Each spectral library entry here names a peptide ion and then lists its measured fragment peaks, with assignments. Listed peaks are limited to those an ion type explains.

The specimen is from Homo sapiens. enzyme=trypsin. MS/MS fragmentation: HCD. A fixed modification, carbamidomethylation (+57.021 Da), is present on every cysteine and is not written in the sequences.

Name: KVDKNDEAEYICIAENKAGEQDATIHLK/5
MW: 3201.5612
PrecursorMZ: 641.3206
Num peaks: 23
129.102 957 y1-H2O
133.042 528 C(cam) immonium
136.075 569 Y immonium
147.112 187 y1
173.092 210 int AT
201.087 205 int EA
243.144 183 int KN
397.254 402 y3
510.339 208 y4
515.245 302 b9^2
596.775 999 b10^2
611.383 284 y5
653.316 423 b11^2
682.424 275 y6
712.875 228 y13^2
777.396 299 y14^2
797.448 313 y7
812.916 645 y15^2
869.456 256 y16^2
1029.484 321 b9
1111.575 232 y10
1182.606 342 y11
1192.548 254 b10
Match probability: 0.99

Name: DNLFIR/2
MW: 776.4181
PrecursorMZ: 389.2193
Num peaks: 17
120.082 84 F immonium
158.094 36 y1-NH3
175.120 424 y1
202.084 117 a2
212.068 140 b2-H2O
213.052 172 b2-NH3
230.079 628 b2
233.166 78 int LF-CO
261.161 55 int LF
271.178 103 y2-NH3
288.205 999 y2
326.136 47 b3-NH3
343.163 54 b3
418.247 38 y3-NH3
435.274 958 y3
548.359 711 y4
645.376 124 y5-NH3
Match probability: 0.95